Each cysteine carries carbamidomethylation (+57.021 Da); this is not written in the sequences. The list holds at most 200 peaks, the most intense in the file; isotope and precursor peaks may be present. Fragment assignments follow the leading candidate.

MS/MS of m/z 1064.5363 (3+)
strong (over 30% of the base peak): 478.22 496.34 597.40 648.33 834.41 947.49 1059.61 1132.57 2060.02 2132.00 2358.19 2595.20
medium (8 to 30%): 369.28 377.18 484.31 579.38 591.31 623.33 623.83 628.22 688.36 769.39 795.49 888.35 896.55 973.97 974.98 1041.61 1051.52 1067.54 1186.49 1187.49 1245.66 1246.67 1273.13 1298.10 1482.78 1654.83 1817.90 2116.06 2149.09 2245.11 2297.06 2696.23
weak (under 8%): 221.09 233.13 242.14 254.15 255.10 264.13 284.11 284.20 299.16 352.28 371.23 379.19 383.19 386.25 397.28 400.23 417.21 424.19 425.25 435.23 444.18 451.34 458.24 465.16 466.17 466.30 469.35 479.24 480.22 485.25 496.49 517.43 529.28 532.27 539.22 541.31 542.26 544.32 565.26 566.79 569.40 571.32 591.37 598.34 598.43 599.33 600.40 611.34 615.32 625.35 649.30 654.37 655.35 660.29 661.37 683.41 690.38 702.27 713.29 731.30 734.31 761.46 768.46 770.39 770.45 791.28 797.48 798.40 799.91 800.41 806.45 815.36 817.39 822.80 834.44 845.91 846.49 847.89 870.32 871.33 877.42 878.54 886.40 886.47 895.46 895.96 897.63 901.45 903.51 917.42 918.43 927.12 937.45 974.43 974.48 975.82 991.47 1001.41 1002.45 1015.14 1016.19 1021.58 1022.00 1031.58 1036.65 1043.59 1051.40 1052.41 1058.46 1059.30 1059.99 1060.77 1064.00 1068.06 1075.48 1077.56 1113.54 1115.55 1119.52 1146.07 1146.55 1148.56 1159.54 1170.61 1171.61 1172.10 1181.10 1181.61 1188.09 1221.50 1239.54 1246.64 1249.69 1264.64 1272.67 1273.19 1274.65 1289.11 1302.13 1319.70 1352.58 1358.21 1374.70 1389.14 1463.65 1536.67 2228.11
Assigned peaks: 377.18 = y3; 478.22 = y4; 591.31 = y5; 648.33 = y6; 834.41 = y7; 947.49 = y8; 1132.57 = y10; 566.79 = y10++; 1245.66 = y11; 623.33 = y11++; 1374.70 = y12; 769.39 = y13++; 2595.20 = y22; 1298.10 = y22++; 2696.23 = y23; 284.20 = b3; 397.28 = b4; 496.34 = b5; 597.40 = b6; 795.49 = b8; 896.55 = b9; 1059.61 = b10; 1482.78 = b13; 1654.83 = b15; 1817.90 = b16; 2060.02 = b18; 2245.11 = b20; 2358.19 = b21; 817.39 = y7-NH3; 529.28 = y9-H2O++; 1115.55 = y10-NH3; 1289.11 = y22-H2O++; 1389.14 = y24-H2O++; 579.38 = b6-H2O; 878.54 = b9-H2O; 1041.61 = b10-H2O; 2228.11 = b20-NH3; 369.28 = a4; 569.40 = a6; 371.23 = GLVT internal; 465.16 = DGYE internal; 485.25 = GQIW internal; 539.22 = PYYD internal; 623.83 = y11++ M+1; 1246.67 = y11 M+1
Putative peptide: LLGLVTPTTYPYYDGYEIGQIWGLTSDR
Conf.: 0.99
Next best: none close
Mods: none | Chemical formula: C149H219N33O45 | Theoretical neutral mass: 3190.5863 Da | Precursor mass error: +0.2 ppm | Explained intensity: 62% | Bonds covered: 18 of 27 | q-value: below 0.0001 | Measured neutral mass: 3190.587 Da | Order not shown by the fragments: L1-G3, P7-T8, P11-Y13, D14-G15, G19-Q20, S26-R28

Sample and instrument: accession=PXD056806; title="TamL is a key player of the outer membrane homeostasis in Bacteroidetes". Species: Flavobacterium johnsoniae. The sample: medium: CYE medium. Digested with trypsin. Mass spectrometer used: timsTOF Pro.